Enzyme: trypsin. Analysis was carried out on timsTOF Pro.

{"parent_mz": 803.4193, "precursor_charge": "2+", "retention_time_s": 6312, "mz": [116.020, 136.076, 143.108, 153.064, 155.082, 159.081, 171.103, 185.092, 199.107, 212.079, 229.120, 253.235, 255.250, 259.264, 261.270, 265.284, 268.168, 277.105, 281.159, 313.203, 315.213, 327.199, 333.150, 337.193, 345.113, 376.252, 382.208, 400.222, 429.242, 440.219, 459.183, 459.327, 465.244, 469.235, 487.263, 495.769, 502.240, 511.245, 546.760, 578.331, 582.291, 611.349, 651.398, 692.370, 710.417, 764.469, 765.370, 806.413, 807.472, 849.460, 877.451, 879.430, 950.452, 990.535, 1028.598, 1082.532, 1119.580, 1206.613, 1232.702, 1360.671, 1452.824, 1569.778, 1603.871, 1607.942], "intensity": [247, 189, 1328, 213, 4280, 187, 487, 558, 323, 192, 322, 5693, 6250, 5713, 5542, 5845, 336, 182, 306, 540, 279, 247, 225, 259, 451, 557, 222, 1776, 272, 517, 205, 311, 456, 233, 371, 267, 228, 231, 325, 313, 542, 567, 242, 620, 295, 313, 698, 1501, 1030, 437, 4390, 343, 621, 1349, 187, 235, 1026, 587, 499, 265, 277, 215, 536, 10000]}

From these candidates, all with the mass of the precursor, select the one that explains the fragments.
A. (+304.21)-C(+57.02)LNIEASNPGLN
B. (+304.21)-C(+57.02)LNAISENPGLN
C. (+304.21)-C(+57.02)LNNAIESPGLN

Chosen: C ((+304.21)-C(+57.02)LNNAIESPGLN). Matched b and y ions per candidate: 6 for A, 6 for B and 10 for C.

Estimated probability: 90%
Peak labels: 229.120 [y2-NH3+], 382.208 [y4-H2O+], 400.222 [y4+], 465.244 [b1+], 469.235 [y5-H2O+], 578.331 [b2+], 692.370 [b3+], 806.413 [b4+], 849.460 [a5+], 877.451 [b5+], 990.535 [b6+], 1119.580 [b7+], 1206.613 [b8+], 1360.671 [b10+]